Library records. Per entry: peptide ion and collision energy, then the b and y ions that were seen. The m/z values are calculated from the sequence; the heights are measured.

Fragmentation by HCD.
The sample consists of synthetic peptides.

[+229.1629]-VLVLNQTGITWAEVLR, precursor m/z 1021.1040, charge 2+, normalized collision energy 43
175.119,35 (y_1)
288.203,7 (y_2)
329.239,100 (b_1)
387.271,16 (y_3)
442.323,89 (b_2)
516.314,3 (y_4)
541.391,42 (b_3)
587.351,4 (y_5)
654.475,12 (b_4)
768.518,6 (b_5)
773.430,4 (y_6)
874.478,3 (y_7)
896.577,3 (b_6)
997.624,2 (b_7)
1044.584,4 (y_9)
1054.646,3 (b_8)
1145.631,3 (y_10)
1167.730,1 (b_9)
1273.690,2 (y_11)
1387.733,3 (y_12)
1500.817,3 (y_13)

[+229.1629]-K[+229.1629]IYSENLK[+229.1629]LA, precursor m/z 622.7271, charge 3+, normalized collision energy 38
203.139,5 (y_2)
294.218,51 (b_1(2+))
350.760,55 (b_2(2+))
432.291,60 (b_3(2+))
475.807,25 (b_4(2+))
540.329,60 (b_5(2+))
560.397,48 (y_3)
587.428,15 (b_1)
597.350,100 (b_6(2+))
653.892,45 (b_7(2+))
673.481,19 (y_4)
700.512,7 (b_2)
787.524,23 (y_5)
832.521,3 (b_8(2+))
863.576,4 (b_3)
916.567,9 (y_6)
950.608,3 (b_4)
1003.599,21 (y_7)
1079.650,5 (b_5)
1166.662,15 (y_8)
1193.693,11 (b_6)
1279.746,11 (y_9)
1306.777,7 (b_7)

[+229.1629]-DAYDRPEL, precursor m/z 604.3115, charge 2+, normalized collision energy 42
132.102,7 (y_1)
261.145,7 (y_2)
345.197,86 (b_1)
358.197,59 (y_3)
416.234,88 (b_2)
425.716,56 (b_5(2+))
474.243,5 (b_6(2+))
514.298,72 (y_4)
538.764,13 (b_7(2+))
579.298,68 (b_3)
629.325,6 (y_5)
694.325,100 (b_4)
792.389,8 (y_6)
863.426,54 (y_7)

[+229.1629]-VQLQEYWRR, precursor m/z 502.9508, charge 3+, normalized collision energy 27
166.114,1 (y_2(2+))
175.119,64 (y_1)
259.153,5 (y_3(2+))
329.239,27 (b_1)
331.220,4 (y_2)
340.685,64 (y_4(2+))
405.206,6 (y_5(2+))
457.297,100 (b_2)
469.236,4 (y_6(2+))

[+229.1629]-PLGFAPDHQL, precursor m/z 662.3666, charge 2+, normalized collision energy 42
132.102,8 (y_1)
260.160,6 (y_2)
327.223,3 (b_1)
397.219,11 (y_3)
440.307,33 (b_2)
497.328,70 (b_3)
512.246,1 (y_4)
532.790,10 (b_8(2+))
596.819,3 (b_9(2+))
609.299,6 (y_5)
644.397,100 (b_4)
715.434,91 (b_5)
812.487,2 (b_6)
927.514,77 (b_7)
1064.573,2 (b_8)

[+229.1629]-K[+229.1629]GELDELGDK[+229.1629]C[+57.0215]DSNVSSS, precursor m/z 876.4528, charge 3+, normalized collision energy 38
106.050,5 (y_1)
193.082,16 (y_2)
280.114,4 (y_3)
294.218,5 (b_1(2+))
322.728,3 (b_2(2+))
387.250,37 (b_3(2+))
443.792,8 (b_4(2+))
501.305,100 (b_5(2+))
565.827,38 (b_6(2+))
587.428,8 (b_1)
622.369,11 (b_7(2+))
644.450,2 (b_2)
650.879,5 (b_8(2+))
708.393,15 (b_9(2+))
773.492,6 (b_3)
886.576,2 (b_4)
887.022,2 (b_10(2+))
1001.603,12 (b_5)
1024.551,6 (b_12(2+))
1068.067,1 (b_13(2+))
1125.088,6 (b_14(2+))
1130.646,5 (b_6)
1212.573,2 (y_9)
1243.730,2 (b_7)
1384.621,1 (y_11)
1415.778,2 (b_9)

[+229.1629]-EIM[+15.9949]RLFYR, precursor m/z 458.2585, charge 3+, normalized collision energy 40
175.119,100 (y_1)
338.182,31 (y_2)
359.213,97 (b_1)
377.722,11 (y_5(2+))
388.220,6 (b_4(2+))
472.297,85 (b_2)
485.251,61 (y_3)
598.335,55 (y_4)

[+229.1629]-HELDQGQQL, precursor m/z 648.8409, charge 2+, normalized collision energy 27
132.102,2 (y_1)
260.160,42 (y_2)
362.695,6 (b_4(2+))
367.229,9 (b_1)
388.219,3 (y_3)
426.724,16 (b_5(2+))
445.241,4 (y_4)
455.235,20 (b_6(2+))
496.272,12 (b_2)
519.264,75 (b_7(2+))
573.299,4 (y_5)
583.294,100 (b_8(2+))
609.356,18 (b_3)
688.326,2 (y_6)
724.383,33 (b_4)
852.441,31 (b_5)
909.463,21 (b_6)
1037.521,51 (b_7)

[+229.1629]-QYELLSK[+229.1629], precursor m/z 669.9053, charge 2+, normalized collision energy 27
358.229,100 (b_1)
376.276,32 (y_1)
463.308,57 (y_2)
521.292,27 (b_2)
576.392,36 (y_3)
650.335,52 (b_3)
689.476,42 (y_4)
763.419,28 (b_4)
818.518,17 (y_5)
876.503,19 (b_5)
963.535,9 (b_6)
981.582,33 (y_6)

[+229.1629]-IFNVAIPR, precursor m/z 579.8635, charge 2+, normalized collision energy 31
175.119,33 (y_1)
272.172,42 (y_2)
343.254,51 (b_1)
385.256,8 (y_3)
456.293,14 (y_4)
490.323,14 (b_2)
555.361,10 (y_5)
604.366,32 (b_3)
669.404,22 (y_6)
703.434,41 (b_4)
774.471,100 (b_5)
816.473,89 (y_7)
887.555,90 (b_6)